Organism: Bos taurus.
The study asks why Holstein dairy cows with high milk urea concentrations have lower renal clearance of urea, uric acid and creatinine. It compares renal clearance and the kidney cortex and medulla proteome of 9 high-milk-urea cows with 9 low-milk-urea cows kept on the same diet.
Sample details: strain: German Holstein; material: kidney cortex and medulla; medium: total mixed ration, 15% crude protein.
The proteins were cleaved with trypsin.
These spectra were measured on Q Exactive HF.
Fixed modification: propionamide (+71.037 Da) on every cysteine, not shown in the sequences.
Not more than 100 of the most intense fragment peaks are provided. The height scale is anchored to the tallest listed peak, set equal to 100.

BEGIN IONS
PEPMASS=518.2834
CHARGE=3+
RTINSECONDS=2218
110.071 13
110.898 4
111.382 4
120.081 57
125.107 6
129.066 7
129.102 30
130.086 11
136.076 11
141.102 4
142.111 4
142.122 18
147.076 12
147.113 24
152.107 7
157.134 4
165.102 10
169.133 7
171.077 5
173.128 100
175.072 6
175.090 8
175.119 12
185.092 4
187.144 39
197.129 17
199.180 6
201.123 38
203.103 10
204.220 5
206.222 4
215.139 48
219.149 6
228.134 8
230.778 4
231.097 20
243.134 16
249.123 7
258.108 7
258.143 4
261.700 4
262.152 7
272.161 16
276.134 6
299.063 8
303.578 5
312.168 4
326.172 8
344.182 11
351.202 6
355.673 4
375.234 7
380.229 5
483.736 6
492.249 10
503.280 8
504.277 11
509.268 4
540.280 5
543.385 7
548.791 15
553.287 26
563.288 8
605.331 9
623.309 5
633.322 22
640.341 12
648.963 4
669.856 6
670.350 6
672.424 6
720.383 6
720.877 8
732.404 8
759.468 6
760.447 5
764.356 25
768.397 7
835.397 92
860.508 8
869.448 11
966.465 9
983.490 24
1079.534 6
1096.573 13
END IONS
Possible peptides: {"LTEIINTQHE[+14.0157]NVK": 0.85}
Modifications: methylation on E10
Monoisotopic mass: 1551.8257 Da
Precursor error: +1.7 ppm
Intensity explained: 32%
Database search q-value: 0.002
Protein match: Glycerol-3-phosphate dehydrogenase [NAD(+)], cytoplasmic (GPD1, Q5EA88)
Protein positions: 50-62
Protein's organism: Bos taurus
Precursor neutral mass: 1551.828 Da
Order taken from the database: E10-V12
Interpreted peaks:
mz,ion
147.113,y1
503.280,y4
640.341,y5
768.397,y6
869.448,y7
983.490,y8
492.249,y8++
1096.573,y9
548.791,y9++
605.331,y10++
669.856,y11++
720.383,y12++
215.139,b2
344.182,b3
129.102,y1-H2O
130.086,y1-NH3
623.309,y5-NH3
966.465,y8-NH3
483.736,y8-NH3++
540.280,y9-NH3++
197.129,b2-H2O
326.172,b3-H2O
187.144,a2
110.071,immonium H